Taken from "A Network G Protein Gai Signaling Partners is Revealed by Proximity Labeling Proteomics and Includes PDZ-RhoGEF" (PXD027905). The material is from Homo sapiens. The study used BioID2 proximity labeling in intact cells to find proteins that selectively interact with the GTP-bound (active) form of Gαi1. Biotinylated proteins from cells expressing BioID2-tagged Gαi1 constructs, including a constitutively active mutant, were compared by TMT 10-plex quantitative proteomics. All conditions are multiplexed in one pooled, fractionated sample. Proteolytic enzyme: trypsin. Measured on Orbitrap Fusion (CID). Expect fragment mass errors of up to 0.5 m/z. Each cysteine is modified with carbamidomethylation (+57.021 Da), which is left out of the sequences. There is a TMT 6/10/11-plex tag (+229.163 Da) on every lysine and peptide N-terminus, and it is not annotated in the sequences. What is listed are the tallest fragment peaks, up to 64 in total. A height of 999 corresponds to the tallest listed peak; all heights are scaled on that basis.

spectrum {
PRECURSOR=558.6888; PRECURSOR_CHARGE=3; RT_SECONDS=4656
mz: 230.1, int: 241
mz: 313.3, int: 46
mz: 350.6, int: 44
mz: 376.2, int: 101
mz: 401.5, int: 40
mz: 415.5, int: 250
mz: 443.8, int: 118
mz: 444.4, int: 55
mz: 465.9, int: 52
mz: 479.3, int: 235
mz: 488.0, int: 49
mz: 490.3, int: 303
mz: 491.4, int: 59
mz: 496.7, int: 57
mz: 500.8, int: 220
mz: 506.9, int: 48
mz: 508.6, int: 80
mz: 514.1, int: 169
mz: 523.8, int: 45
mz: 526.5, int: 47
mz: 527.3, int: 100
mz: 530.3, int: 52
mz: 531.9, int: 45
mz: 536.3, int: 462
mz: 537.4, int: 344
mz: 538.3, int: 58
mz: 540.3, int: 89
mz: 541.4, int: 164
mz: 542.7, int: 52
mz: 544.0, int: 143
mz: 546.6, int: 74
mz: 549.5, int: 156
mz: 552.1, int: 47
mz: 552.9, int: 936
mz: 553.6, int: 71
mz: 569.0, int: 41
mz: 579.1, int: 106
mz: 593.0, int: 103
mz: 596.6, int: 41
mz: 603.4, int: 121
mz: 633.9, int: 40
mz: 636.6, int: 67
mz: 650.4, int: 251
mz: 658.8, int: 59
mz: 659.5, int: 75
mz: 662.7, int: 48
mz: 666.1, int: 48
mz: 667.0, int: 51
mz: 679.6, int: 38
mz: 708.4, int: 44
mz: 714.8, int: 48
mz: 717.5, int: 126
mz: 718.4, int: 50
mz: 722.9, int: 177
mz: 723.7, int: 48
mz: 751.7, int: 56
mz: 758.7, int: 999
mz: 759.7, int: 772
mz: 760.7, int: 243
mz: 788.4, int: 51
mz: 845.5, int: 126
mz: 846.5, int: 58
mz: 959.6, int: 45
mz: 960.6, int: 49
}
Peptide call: LKEGANINK - very high, 99%
Molecular formula: C66[13C]12H135N16[15N]3O20
Error: +0.1 ppm
Explained intensity: 39%
Observed mass: 1673.045 Da
Peaks accounted for: {"y_1": 376.2, "b_3 2+": 415.5, "b_4 2+": 443.8, "b_5 2+": 479.3, "y_7 2+": 488.0, "y_2": 490.3, "y_2 iso1": 491.4, "b_6-H2O 2+": 527.3, "b_6 2+": 536.3, "precursor-H2O 3+": 552.9, "b_7 2+": 593.0, "y_3": 603.4, "b_8 2+": 650.4, "y_4": 717.5, "y_4 iso1": 718.4, "y_5": 788.4, "y_6": 845.5, "y_6 iso1": 846.5}